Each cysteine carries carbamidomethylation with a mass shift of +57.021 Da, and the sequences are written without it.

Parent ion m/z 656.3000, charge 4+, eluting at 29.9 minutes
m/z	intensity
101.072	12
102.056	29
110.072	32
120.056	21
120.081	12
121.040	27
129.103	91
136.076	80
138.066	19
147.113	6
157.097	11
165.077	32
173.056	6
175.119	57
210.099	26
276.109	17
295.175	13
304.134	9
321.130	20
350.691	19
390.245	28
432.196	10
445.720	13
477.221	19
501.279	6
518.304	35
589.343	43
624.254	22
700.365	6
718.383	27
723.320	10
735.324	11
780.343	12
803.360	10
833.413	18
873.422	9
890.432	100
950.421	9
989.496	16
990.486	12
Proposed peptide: [Acetyl]-HQGVMVGMGQKDCYVGDEAQSKR
Estimated confidence: 90%
Modified residues: acetylation on the N-terminus
Formula: C107H172N34O37S3
Calculated monoisotopic mass: 2621.1785 Da
Matched intensity: 66%
Bond coverage: 8 of 22
Species: Homo sapiens
Observed mass: 2621.171 Da
Residues the ladder does not order: H1-Y14, S21-K22
Matched peaks: 101.07 imm. Q, 102.06 imm. E, 110.07 imm. H, 129.10 GV-CO internal, 136.08 imm. Y, 157.10 GV internal, 173.06 GD internal, 175.12 y1, 295.18 y5²⁺, 350.69 y6-H2O²⁺, 390.25 y3, 445.72 y8²⁺, 501.28 y4-NH3, 518.30 y4, 589.34 y5, 718.38 y6, 833.41 y7, 890.43 y8, 989.50 y9

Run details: Sample: Homo sapiens. The sample: material: peripheral blood mononuclear cells; treatment: untreated control; extract: cytoplasmic proteins; method: LC-MS/MS, Q Exactive. The proteins were cleaved with trypsin. Ions fragmented via HCD.